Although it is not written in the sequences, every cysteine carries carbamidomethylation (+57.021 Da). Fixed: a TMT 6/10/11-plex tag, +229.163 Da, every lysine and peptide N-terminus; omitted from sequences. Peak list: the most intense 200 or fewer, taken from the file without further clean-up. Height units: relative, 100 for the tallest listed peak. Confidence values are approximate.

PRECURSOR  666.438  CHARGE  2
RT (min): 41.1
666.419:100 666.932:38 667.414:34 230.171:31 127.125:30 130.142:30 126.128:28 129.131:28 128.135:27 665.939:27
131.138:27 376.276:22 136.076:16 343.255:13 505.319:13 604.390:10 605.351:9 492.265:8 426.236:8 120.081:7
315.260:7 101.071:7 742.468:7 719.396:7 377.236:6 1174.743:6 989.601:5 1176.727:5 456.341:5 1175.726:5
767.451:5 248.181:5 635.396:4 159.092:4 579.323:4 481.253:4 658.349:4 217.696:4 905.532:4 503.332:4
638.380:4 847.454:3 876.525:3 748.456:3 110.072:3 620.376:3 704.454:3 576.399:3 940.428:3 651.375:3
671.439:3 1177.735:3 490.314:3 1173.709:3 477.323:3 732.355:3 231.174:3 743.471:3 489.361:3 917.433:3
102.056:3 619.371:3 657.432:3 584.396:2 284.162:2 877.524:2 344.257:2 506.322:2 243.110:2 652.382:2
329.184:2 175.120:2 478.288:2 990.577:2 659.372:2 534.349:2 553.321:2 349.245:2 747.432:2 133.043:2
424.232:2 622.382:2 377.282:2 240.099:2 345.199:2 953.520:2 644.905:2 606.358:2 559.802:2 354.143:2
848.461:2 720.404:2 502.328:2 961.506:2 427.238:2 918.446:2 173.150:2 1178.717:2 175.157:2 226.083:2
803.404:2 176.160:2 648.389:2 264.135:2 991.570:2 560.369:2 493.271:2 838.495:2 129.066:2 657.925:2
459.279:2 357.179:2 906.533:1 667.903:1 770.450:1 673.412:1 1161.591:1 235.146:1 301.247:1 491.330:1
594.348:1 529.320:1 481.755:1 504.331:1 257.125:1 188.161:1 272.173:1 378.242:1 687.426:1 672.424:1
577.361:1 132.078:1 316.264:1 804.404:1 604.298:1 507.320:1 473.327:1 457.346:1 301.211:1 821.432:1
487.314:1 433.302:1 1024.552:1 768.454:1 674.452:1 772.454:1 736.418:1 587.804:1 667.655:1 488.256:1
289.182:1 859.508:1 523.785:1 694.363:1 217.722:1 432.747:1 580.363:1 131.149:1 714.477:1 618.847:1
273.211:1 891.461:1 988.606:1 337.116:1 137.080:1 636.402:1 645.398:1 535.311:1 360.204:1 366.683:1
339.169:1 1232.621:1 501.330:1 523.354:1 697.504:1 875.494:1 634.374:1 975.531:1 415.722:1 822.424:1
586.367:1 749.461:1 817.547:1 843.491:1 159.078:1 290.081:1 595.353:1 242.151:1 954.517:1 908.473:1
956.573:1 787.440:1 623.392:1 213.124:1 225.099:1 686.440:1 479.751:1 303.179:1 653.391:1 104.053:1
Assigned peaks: 230.171 = intact tag | 127.125 = tag reporter | 130.142 = tag reporter | 126.128 = tag reporter | 129.131 = tag reporter | 128.135 = tag reporter | 131.138 = tag reporter | 376.276 = y(1) | 343.255 = b(1) | 315.260 = a(1) | 101.071 = immonium Q | 989.601 = y(7) | 456.341 = b(2) | 635.396 = y(4) | 876.525 = y(6) | 477.323 = y(2) | 231.174 = intact tag iso1 | 657.432 = precursor-H2O++ | 584.396 = b(3) | 877.524 = y(6) iso1 | 344.257 = b(1) iso1 | 534.349 = y(3) | 377.282 = y(1) iso1 | 657.925 = precursor-NH3++ | 316.264 = a(1) iso1 | 457.346 = b(2) iso1 | 859.508 = y(6)-NH3 | 131.149 = tag reporter | 636.402 = y(4) iso1
Top hit: IIQLTGTK
Estimated confidence: 0.99
Formula: C55[13C]8H112N12[15N]2O16 | Theoretical neutral mass: 1330.8590 Da | Intensity explained: 34% | Protein: Aldehyde oxidase 3 (Aox3, Q5QE80) | Protein positions: 37-44 | Protein's organism: Rattus norvegicus | Neutral mass: 1330.861 Da
Likely interfering peptide: DFINQQADAYVEK (3+), giving 492.265 = b(2) | 505.319 = y(2) | 604.390 = y(3) | 605.351 = b(3) | 719.396 = b(4) | 767.451 = y(4) | 847.454 = b(5) | 953.520 = y(6) | 1024.552 = y(7) | 1232.621 = b(9)

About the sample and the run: The sample was obtained from Rattus norvegicus. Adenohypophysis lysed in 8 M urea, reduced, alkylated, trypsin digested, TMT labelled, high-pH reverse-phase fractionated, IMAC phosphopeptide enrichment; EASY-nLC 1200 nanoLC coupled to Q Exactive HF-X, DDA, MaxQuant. Peptides were generated by digestion with trypsin. Ion dissociation was performed by HCD.